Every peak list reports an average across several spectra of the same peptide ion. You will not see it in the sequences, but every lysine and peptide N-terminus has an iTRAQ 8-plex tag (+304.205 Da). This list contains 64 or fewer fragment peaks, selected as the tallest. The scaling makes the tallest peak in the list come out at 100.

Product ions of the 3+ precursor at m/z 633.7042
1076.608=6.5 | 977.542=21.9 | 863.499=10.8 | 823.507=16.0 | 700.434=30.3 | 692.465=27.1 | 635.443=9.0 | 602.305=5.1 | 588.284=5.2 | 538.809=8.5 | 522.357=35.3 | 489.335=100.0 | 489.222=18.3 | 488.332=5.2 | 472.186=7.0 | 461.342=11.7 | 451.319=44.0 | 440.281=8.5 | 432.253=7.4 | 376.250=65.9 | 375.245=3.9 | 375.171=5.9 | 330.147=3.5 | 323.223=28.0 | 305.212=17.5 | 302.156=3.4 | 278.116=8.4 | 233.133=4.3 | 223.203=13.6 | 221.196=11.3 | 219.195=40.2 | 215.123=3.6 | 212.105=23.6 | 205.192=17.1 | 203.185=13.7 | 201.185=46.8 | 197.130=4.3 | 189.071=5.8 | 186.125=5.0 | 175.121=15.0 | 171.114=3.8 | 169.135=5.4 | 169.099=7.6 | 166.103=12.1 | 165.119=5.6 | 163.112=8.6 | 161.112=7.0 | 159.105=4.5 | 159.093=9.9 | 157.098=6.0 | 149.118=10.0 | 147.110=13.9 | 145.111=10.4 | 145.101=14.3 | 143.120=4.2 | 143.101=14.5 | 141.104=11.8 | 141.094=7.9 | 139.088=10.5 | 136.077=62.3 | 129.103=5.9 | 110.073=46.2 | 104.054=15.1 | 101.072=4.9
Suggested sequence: AIPNYNVMGLAK
Certainty: confident, 99%
Mods: only the fixed ones; Calculated mass: 1898.0909 Da; Intensity explained: 52%; Bonds covered: 10 of 11; Source protein: Enoyl-[acyl-carrier-protein] reductase [NADH] FabI (fabI, P0AEK4); Position in protein: 152-163; Species: Escherichia coli
Peaks accounted for: 104.054 immonium M, 136.077 immonium Y, 143.120 GL-CO internal, 171.114 GL internal, 189.071 MG internal, 212.105 PN internal, 278.116 NY internal, 302.156 MGL internal, 305.212 cleaved tag, 375.171 PNY internal, 376.250 b_1, 451.319 y_1, 461.342 a_2, 489.335 b_2, 522.357 y_2, 588.284 PNYNV internal, 635.443 y_3, 692.465 y_4, 700.434 b_4, 823.507 y_5, 863.499 b_5, 977.542 b_6, 1076.608 b_7

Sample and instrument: The sample analysed here came from Escherichia coli. Precursors were fragmented using HCD.